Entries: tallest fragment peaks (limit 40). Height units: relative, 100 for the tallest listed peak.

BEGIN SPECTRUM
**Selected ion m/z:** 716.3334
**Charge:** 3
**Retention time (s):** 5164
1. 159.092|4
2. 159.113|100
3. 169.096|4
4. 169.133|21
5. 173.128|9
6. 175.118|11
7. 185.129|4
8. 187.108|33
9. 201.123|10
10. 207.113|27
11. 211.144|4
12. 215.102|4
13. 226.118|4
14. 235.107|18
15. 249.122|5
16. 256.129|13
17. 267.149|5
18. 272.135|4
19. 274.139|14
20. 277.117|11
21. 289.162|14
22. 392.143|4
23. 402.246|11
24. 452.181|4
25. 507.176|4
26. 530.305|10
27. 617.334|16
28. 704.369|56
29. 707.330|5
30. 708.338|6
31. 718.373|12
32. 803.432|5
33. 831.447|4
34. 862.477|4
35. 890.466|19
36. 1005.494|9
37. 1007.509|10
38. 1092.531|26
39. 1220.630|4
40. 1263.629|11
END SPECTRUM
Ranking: {"SVSFFEDDKSDSVSSQINR": 0.99}
PTMs: none
Molecular formula: C90H139N25O36
Calculated monoisotopic mass: 2145.9815 Da
Precursor mass error: -1.4 ppm
Intensity explained: 77%
Bonds covered: 13 of 18
Residues the ladder does not order: S1-V2, F4-D8
Peak identities: 159.113 [a2] | 169.096 [b2-H2O] | 175.118 [y1] | 187.108 [b2] | 207.113 [SF-CO internal] | 235.107 [SF internal] | 249.122 [FE-CO internal] | 256.129 [b3-H2O] | 272.135 [y2-NH3] | 274.139 [b3] | 277.117 [FE internal] | 289.162 [y2] | 392.143 [FED internal] | 402.246 [y3] | 530.305 [y4] | 617.334 [y5] | 704.369 [y6] | 803.432 [y7] | 890.466 [y8] | 1005.494 [y9] | 1092.531 [y10] | 1220.630 [y11]

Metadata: This one is from Glycine max. Experimental condition: material: leaf; setting: growth chamber, vermiculite; time: 28 days after planting. The protease used was trypsin. The peptides were measured on Q Exactive HF.